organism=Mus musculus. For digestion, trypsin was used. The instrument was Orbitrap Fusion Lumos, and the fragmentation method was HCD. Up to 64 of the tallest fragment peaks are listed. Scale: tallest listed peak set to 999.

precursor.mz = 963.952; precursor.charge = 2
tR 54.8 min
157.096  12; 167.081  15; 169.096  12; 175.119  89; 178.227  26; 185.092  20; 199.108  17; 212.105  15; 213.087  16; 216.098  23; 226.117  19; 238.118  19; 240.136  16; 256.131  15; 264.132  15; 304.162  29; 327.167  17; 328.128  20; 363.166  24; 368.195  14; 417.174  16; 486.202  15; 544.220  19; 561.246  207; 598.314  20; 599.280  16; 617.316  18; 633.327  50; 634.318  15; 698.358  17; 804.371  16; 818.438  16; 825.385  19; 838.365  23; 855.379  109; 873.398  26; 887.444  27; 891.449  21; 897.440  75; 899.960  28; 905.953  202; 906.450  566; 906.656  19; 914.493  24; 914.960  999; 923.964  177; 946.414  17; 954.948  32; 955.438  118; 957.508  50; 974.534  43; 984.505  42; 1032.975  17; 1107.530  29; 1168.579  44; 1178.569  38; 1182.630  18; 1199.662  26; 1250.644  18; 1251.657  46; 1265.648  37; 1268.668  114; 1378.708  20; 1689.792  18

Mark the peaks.
y1 +R at 175.119, y2 +E at 304.162, y4 +PC[+57.0215] at 561.246, b2 +QS at 216.098, b3 +F at 363.166, b6 +ASL at 634.318, b8 +AL at 818.438, b9 +R at 974.534, b11 +PQ at 1199.662, y4-NH3 at 544.220, y7-H3PO4 at 855.379, y12-H3PO4^2+ at 698.358, b4-NH3 at 417.174, b9-NH3 at 957.508, b11-NH3 at 1182.630, b12-H3PO4 at 1268.668, precursor-H3PO4^2+ at 914.960, precursor-H2O^2+ at 954.948, precursor-NH3^2+ at 955.438, PQ internal at 226.117

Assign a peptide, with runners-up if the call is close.
QSFASLALRPQS[+79.9663]PC[+57.0215]ER
P(correct): 0.99

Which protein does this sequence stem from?
Ankyrin 3, epithelial (Ank3, S4R2S8), residues 1410 to 1425.

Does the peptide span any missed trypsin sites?
There are none.